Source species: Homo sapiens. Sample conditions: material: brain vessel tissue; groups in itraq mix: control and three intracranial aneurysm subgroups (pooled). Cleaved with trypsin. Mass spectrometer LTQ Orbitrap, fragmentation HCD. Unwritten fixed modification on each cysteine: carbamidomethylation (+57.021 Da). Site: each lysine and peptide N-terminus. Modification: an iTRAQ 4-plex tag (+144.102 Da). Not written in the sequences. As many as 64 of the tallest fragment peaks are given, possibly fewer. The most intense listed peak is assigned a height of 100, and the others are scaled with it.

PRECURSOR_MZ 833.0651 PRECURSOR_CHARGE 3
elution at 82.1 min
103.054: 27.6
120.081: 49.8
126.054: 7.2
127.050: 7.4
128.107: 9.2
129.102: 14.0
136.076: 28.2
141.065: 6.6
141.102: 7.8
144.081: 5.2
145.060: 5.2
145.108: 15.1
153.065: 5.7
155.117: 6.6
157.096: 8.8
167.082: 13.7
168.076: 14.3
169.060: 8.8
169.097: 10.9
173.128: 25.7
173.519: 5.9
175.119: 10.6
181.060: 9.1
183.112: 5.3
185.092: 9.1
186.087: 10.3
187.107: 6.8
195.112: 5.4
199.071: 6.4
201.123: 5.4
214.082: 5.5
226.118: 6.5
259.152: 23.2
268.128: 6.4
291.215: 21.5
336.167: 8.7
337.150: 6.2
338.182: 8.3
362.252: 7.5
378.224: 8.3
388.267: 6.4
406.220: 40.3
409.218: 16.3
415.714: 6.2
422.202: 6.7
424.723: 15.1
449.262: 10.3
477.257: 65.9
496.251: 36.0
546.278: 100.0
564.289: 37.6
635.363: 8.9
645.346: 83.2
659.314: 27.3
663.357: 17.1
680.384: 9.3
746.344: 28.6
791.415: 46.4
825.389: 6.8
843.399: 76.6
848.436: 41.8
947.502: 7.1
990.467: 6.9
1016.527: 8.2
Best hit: NFASVQGVSLESGSFPSYSAYR
Confidence: 0.90
Modified residues: only the fixed ones; Molecular formula: C109[13C]3H165N28[15N]O36; Explained intensity: 81%; Bonds covered: 16 of 21; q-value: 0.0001; Protein match: Collagen alpha-1(XII) chain (COL12A1, Q99715); Taxon: Homo sapiens; Order taken from the database: S9-S14
Peaks accounted for: 546.28 is b4-H2O, 645.35 is b5-H2O, 843.40 is y7, 477.26 is b3, 120.08 is imm. F, 791.42 is b6, 848.44 is b7, 406.22 is b2, 564.29 is b4, 496.25 is y4, 746.34 is y6, 136.08 is imm. Y, 659.31 is y5, 173.13 is internal SL-CO, 259.15 is b1, 663.36 is b5, 409.22 is y3, 145.11 is intact tag, 129.10 is internal GV-CO, 167.08 is internal PS-H2O, 169.10 is internal SV-H2O, 175.12 is y1, 186.09 is internal QG, 449.26 is a3, 185.09 is internal PS, 635.36 is a5, 157.10 is internal GV, 338.18 is y2, 378.22 is a2, 1016.53 is b9-H2O, 127.05 is internal SG-H2O, 947.50 is b8, 990.47 is y8, 187.11 is internal SV, 825.39 is y15 2+, 422.20 is y7 2+, 201.12 is internal SL, 183.11 is internal SL-H2O, 145.06 is internal SG